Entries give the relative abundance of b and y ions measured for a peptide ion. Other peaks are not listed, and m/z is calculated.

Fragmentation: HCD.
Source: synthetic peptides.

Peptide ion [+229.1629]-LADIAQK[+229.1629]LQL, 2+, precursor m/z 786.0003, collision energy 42
-----
	529.318 -> 100 b3
	343.254 -> 40 b1
	642.402 -> 28 b4
	599.882 -> 27 b7^2
	713.440 -> 21 b5
	414.291 -> 19 b2
	841.498 -> 16 b6
	730.502 -> 11 y4
	656.424 -> 10 b8^2
	1042.682 -> 10 y7
	929.598 -> 9 y6
	720.453 -> 6 b9^2
	1157.709 -> 5 y8
	1228.746 -> 5 y9
	260.160 -> 1 y2
-----

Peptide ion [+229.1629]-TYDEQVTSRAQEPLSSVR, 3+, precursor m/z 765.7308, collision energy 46
-----
	175.119 -> 100 y1
	609.308 -> 100 b3
	658.388 -> 75 y6
	866.409 -> 48 b5
	738.351 -> 42 b4
	331.218 -> 34 b1
	819.402 -> 18 b12^2
	986.527 -> 18 y9
	494.281 -> 17 b2
	274.187 -> 14 y2
	448.251 -> 12 y4
	787.431 -> 10 y7
	561.336 -> 9 y5
	915.489 -> 9 y8
	655.333 -> 8 b9^2
	690.852 -> 7 b10^2
	754.881 -> 6 b11^2
	361.219 -> 5 y3
-----

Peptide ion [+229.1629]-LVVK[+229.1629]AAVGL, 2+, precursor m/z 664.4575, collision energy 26
-----
	570.399 -> 100 b7^2
	520.865 -> 41 b6^2
	598.910 -> 23 b8^2
	343.254 -> 12 b1
	485.347 -> 10 b5^2
	449.828 -> 9 b4^2
	442.323 -> 8 b2
	985.661 -> 7 y8
	886.592 -> 6 y7
	541.391 -> 5 b3
	787.524 -> 4 y6
-----

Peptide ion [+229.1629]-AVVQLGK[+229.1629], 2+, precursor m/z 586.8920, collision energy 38
-----
	301.207 -> 100 b1
	400.276 -> 97 b2
	376.276 -> 79 y1
	433.297 -> 75 y2
	627.403 -> 63 b4
	499.344 -> 61 b3
	546.381 -> 50 y3
	674.440 -> 44 y4
	773.508 -> 43 y5
	740.487 -> 26 b5
	872.577 -> 18 y6
	797.508 -> 13 b6
-----

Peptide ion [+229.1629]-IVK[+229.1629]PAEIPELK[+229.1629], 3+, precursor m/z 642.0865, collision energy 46
-----
	715.455 -> 100 y4
	343.254 -> 80 b1
	548.860 -> 63 b6^2
	376.276 -> 57 y1
	442.323 -> 51 b2
	489.360 -> 51 y2
	400.294 -> 31 b3^2
	484.339 -> 30 b5^2
	799.581 -> 22 b3
	618.402 -> 21 y3
	1096.713 -> 12 b6
	828.539 -> 10 y5
	1125.672 -> 9 y8
	605.402 -> 8 b7^2
	967.670 -> 6 b5
	448.820 -> 4 b4^2
	718.450 -> 3 b9^2
	358.231 -> 2 y4^2
	957.582 -> 2 y6
	1028.619 -> 2 y7
	1209.797 -> 2 b7
-----

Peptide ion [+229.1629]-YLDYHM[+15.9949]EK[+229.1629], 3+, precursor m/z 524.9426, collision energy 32
-----
	621.345 -> 100 b3
	784.408 -> 48 b4
	476.742 -> 36 y5^2
	505.318 -> 31 y2
	652.354 -> 25 y3
	461.237 -> 19 b5^2
	376.276 -> 18 y1
	395.210 -> 17 y4^2
	506.318 -> 9 b2
	534.755 -> 7 b6^2
	393.234 -> 5 b1
	921.467 -> 4 b5
	326.681 -> 2 y3^2
	599.276 -> 2 b7^2
-----

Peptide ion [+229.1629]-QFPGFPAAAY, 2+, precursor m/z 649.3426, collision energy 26
-----
	806.440 -> 100 b5
	1045.567 -> 19 b8
	974.530 -> 16 b7
	492.245 -> 14 y5
	659.371 -> 13 b4
	182.081 -> 9 y1
	253.118 -> 9 y2
	505.297 -> 9 b2
	1116.604 -> 5 b9
	324.155 -> 2 y3
	358.229 -> 2 b1
	793.388 -> 2 y8
-----

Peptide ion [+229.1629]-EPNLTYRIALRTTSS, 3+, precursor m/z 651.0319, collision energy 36
-----
	359.213 -> 100 b1
	570.308 -> 100 b3
	796.941 -> 100 y14^2
	683.393 -> 50 b4
	735.400 -> 50 y7
-----

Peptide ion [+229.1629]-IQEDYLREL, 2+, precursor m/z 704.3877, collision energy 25
-----
	715.382 -> 100 b4
	693.393 -> 86 y5
	574.319 -> 37 b7^2
	343.254 -> 21 b1
	638.840 -> 18 b8^2
	878.446 -> 13 b5
	1065.521 -> 13 y8
	600.355 -> 11 b3
	808.420 -> 10 y6
	991.530 -> 8 b6
	471.313 -> 6 b2
-----

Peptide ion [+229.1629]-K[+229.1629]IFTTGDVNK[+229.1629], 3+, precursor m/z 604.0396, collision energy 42
-----
	611.366 -> 100 b7^2
	490.319 -> 57 y2
	294.218 -> 53 b1^2
	589.387 -> 53 y3
	424.294 -> 48 b3^2
	350.760 -> 47 b2^2
	376.276 -> 47 y1
	587.428 -> 30 b1
	474.818 -> 26 b4^2
	761.435 -> 25 y5
	862.483 -> 18 y6
	963.531 -> 16 y7
	704.414 -> 14 y4
	525.342 -> 13 b5^2
	700.512 -> 12 b2
	1221.724 -> 12 b7
	1110.599 -> 10 y8
	553.852 -> 8 b6^2
	660.900 -> 8 b8^2
	847.581 -> 8 b3
	1223.683 -> 7 y9
	717.922 -> 5 b9^2
	948.628 -> 4 b4
-----